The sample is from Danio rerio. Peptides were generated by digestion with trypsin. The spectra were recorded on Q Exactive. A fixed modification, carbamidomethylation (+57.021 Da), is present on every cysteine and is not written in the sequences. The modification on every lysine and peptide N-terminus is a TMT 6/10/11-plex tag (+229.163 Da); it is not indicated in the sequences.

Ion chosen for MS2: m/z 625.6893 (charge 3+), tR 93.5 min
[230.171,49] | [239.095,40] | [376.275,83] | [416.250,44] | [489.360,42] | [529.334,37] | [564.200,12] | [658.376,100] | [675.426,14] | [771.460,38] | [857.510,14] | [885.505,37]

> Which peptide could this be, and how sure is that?
WLELNVDTGELK - 99%

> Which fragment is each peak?
cleaved tag at 230.171; y1 at 376.275; b1 at 416.250; y2 at 489.360; b2 at 529.334; b3 at 658.376; y4 at 675.426; b4 at 771.460; a5 at 857.510; b5 at 885.505

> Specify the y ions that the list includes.
y1, y2 and y4.

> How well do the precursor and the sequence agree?
The computed m/z is 625.6924; the error is therefore -5.0 ppm.

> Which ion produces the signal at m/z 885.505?
Ion: b5. m/z: 885.505. Corresponds to the first 5 residues (WLELN), charge 1+.